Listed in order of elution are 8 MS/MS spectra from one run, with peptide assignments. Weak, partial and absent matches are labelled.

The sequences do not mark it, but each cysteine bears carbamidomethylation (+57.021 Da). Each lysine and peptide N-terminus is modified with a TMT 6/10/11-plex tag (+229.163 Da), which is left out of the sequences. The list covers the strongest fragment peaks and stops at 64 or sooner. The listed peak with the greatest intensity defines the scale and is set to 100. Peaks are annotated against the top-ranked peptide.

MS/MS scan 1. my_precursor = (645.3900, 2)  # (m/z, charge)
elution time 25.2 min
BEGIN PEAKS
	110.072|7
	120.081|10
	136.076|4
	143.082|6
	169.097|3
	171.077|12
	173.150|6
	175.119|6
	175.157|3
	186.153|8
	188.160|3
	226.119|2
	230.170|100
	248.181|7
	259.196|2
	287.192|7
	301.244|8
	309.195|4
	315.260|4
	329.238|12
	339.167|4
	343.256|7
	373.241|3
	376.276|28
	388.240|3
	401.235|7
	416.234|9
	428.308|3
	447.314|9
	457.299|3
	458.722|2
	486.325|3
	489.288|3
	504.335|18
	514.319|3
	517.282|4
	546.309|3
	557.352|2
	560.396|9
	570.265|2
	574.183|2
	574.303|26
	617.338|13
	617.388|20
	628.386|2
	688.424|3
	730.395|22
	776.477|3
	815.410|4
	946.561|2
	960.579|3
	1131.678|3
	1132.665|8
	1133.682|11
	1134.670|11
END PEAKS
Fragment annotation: 376.28 = y1 +K; 447.31 = y2 +A; 560.40 = y3 +L; 776.48 = y5 +TD; 287.19 = b1 +G; 401.24 = b2 +N; 514.32 = b3 +I; 730.40 = b5 +TD; 259.20 = a1; 373.24 = a2; 486.33 = a3; 230.17 = cleaved tag
Suggested sequence: GNITDLAK (confidence 0.99)
Molecular formula: C51[13C]8H102N12[15N]2O17
Matched intensity: 42%
Bond coverage: 6 of 7
Protein: Glutamine amidotransferase-like class 1 domain-containing protein 3, mitochondrial (gatd3, F1QCN0)
Protein positions: 109-116

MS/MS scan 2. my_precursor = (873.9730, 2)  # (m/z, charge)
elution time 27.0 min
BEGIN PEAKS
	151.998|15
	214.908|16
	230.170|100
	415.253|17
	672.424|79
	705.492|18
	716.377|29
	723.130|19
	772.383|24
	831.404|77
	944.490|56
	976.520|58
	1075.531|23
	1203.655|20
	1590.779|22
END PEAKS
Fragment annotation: 672.42 = y4; 415.25 = b2 +GQ; 716.38 = b5 +SVD; 831.40 = b6 +D; 944.49 = b7 +L; 1075.53 = b8 +M; 230.17 = cleaved tag
Suggested sequence: GQSVDDLMPAQK (confidence 0.90)
Molecular formula: C69[13C]8H129N17[15N]2O24S
Matched intensity: 67%
Bond coverage: 5 of 11
Protein: creatine kinase (ckba, A0A8M6Z2B4)
Protein positions: 371-382

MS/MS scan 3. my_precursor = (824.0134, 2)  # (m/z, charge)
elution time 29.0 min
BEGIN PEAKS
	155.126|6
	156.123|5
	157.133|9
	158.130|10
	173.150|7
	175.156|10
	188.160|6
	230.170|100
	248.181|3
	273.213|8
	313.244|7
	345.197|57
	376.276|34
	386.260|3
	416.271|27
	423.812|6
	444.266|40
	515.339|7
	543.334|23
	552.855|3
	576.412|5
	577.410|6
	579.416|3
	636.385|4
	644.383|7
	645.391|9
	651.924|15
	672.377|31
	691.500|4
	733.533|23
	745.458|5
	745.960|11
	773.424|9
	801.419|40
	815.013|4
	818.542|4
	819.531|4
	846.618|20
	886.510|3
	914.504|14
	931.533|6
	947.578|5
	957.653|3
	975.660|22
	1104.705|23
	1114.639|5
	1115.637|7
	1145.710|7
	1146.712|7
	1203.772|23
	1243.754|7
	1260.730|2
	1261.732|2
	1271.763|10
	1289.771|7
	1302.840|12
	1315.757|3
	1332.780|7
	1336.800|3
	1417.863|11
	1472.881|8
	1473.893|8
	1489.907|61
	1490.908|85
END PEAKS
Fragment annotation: 376.28 = y1 +K; 733.53 = y2 +K; 846.62 = y3 +L; 975.66 = y4 +E; 1104.71 = y5 +E; 552.86 = y5 2+; 1203.77 = y6 +V; 1302.84 = y7 +V; 651.92 = y7 2+; 345.20 = b1 +D; 444.27 = b2 +V; 543.33 = b3 +V; 672.38 = b4 +E; 801.42 = b5 +E; 914.50 = b6 +L; 1271.76 = b7 +K; 636.39 = b7 2+; 957.65 = y4-H2O; 416.27 = a2; 515.34 = a3; 644.38 = a4; 773.42 = a5; 886.51 = a6; 815.01 = precursor-H2O 2+; 230.17 = cleaved tag
Suggested sequence: DVVEELKK (confidence 0.99)
Molecular formula: C66[13C]12H134N13[15N]3O21
Matched intensity: 60%
Bond coverage: 7 of 7
Protein: Apolipoprotein A-II (apoa2, B3DFP9)
Protein positions: 70-77

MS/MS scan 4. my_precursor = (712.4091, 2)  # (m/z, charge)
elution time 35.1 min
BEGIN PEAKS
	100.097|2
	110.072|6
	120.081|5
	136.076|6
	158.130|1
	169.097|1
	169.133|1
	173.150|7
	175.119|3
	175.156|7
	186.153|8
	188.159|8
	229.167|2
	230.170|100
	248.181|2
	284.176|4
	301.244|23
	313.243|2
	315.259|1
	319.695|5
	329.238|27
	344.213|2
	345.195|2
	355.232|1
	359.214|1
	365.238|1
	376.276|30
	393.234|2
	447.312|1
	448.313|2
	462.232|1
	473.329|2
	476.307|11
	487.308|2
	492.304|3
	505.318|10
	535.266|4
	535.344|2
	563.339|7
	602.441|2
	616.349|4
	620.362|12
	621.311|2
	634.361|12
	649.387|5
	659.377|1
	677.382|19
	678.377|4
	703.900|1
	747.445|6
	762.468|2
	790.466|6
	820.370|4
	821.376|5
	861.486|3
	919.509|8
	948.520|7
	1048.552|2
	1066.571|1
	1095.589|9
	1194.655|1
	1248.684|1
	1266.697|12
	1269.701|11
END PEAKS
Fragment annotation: 376.28 = y1 +K; 505.32 = y2 +E; 634.36 = y3 +E; 747.45 = y4 +I; 861.49 = y5 +N; 948.52 = y6 +S; 1095.59 = y7 +F; 329.24 = b1 +V; 476.31 = b2 +F; 563.34 = b3 +S; 677.38 = b4 +N; 790.47 = b5 +I; 919.51 = b6 +E; 1048.55 = b7 +E; 487.31 = y2-H2O; 616.35 = y3-H2O; 659.38 = b4-H2O; 301.24 = a1; 448.31 = a2; 535.34 = a3; 649.39 = a4; 762.47 = a5; 703.90 = precursor-NH3 2+; 462.23 = FSNI internal; 120.08 = imm. F; 230.17 = cleaved tag
Suggested sequence: VFSNIEEK (confidence 0.99)
Molecular formula: C59[13C]8H108N12[15N]2O19
Matched intensity: 68%
Bond coverage: 7 of 7
Protein: Glutathione S-transferase, alpha tandem duplicate 1 isoform X1 (gsta.1, A0AC58H0S2)
Protein positions: 129-136

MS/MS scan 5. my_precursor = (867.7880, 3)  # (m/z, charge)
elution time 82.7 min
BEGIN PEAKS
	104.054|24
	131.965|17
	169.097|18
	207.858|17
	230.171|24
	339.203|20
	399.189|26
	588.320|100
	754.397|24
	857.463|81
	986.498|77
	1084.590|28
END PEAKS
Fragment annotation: 857.46 = y8; 1084.59 = y10 +NI; 588.32 = b4; 986.50 = b8; 754.40 = b6-H2O; 169.10 = PA internal; 339.20 = PAVA internal; 399.19 = DPSV internal; 104.05 = imm. M; 230.17 = cleaved tag
Suggested sequence: SVGDPSVDMVTTVNIPAVAVMNR (confidence 0.60) or another sequence or form (confidence 0.40)

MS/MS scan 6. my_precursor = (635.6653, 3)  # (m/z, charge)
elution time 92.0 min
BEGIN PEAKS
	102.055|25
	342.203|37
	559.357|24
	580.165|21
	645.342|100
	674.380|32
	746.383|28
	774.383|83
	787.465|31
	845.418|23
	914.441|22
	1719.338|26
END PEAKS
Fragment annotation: 559.36 = y5; 674.38 = y6 +D; 787.47 = y7 +I; 645.34 = b5; 774.38 = b6 +E; 845.42 = b7 +A; 746.38 = a6; 342.20 = LID internal; 102.06 = imm. E
Suggested sequence: GAGTEEACLIDILASR (confidence 0.90)
Molecular formula: C77[13C]4H138N21[15N]O28S
Matched intensity: 85%
Bond coverage: 6 of 15
Protein: Annexin A4 isoform X1 (anxa4, A0AC58GJ28)
Protein positions: 103-118

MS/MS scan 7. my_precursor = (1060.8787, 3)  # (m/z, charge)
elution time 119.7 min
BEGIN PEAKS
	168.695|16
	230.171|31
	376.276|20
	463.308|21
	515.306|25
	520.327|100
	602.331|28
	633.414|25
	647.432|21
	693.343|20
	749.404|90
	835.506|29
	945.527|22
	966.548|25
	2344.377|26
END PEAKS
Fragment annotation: 376.28 = y1 +K; 463.31 = y2 +S; 520.33 = y3 +G; 633.41 = y4 +L; 835.51 = y6 +TT; 966.55 = y7 +M; 515.31 = b3 +IGD; 602.33 = b4 +S; 749.40 = b5 +F; 945.53 = b7 +PV; 230.17 = cleaved tag
Suggested sequence: IGDSFPVDPNNTESLVQTAMTTLGSK (confidence 0.90)
Molecular formula: C132[13C]8H228N32[15N]2O47S
Matched intensity: 83%
Bond coverage: 10 of 25
Protein: T-complex protein 1 subunit epsilon (cct5, Q6NVI6)
Protein positions: 151-176

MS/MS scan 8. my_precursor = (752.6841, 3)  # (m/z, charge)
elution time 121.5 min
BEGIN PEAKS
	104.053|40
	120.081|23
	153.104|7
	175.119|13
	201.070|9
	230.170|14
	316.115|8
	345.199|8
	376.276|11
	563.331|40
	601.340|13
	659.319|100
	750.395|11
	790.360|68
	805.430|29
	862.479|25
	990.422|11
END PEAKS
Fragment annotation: 175.12 = y1 +R; 563.33 = y4 +QFL; 862.48 = y7 +LAD; 659.32 = b4; 790.36 = b5 +M; 990.42 = b7-H2O; 316.12 = AED internal; 104.05 = imm. M; 120.08 = imm. F; 230.17 = cleaved tag
Suggested sequence: GQEDMMSAAEDLADQFLR (confidence 0.90)
Molecular formula: C91[13C]4H151N24[15N]O34S2
Matched intensity: 79%
Bond coverage: 5 of 17
Protein: Surfeit locus protein 4 (surf4, Q7SZQ7)
Protein positions: 2-19

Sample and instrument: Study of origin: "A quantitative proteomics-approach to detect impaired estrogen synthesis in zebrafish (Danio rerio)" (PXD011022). The specimen is from Danio rerio. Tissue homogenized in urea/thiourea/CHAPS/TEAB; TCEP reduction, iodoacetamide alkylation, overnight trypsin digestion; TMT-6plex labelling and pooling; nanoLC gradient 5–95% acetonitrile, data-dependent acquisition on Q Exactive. Digest: trypsin. Data acquired on Q Exactive.